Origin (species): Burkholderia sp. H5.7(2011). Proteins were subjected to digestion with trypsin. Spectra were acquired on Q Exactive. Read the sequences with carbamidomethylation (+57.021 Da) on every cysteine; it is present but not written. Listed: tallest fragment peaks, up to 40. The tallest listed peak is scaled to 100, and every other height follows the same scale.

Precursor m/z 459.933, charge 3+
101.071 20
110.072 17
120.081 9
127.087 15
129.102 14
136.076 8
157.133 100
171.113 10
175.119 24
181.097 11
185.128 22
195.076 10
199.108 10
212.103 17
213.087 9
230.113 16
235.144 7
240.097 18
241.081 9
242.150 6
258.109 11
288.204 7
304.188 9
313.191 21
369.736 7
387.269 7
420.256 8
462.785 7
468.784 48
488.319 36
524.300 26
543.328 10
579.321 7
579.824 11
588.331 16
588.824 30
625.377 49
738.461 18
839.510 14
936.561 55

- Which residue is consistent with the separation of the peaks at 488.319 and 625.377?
  Subtraction gives 137.058, which matches the residue mass of histidine (H) (137.059).

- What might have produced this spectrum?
  ALQEPTLHTVIR
Probability: 0.99
Could also be: none close

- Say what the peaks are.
  157.13: a(2), 936.56: y(8), 625.38: y(5), 468.78: y(8)(2+), 488.32: y(4), 588.82: y(10)-NH3(2+), 524.30: y(9)-H2O(2+), 175.12: y(1), 185.13: b(2), 101.07: imm. Q, 738.46: y(6), 240.10: int. QE-H2O, 110.07: imm. H, 230.11: int. QE-CO, 588.33: y(10)-H2O(2+), 839.51: y(7), 181.10: int. PT-H2O, 258.11: int. QE, 199.11: int. PT, 171.11: int. PT-CO, 304.19: y(5)-H2O(2+), 420.26: y(7)(2+), 387.27: y(3), 369.74: y(6)(2+), 288.20: y(2), 242.15: int. LQ

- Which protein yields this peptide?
  3-hydroxyacyl-CoA dehydrogenase (WT26_13175, A0A1B4PWK7, Burkholderia cepacia), residues 71 to 82 (other genes whose proteins hold it: 20).

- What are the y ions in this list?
  y1, y2, y3, y4, y5, y6, y7 and y8.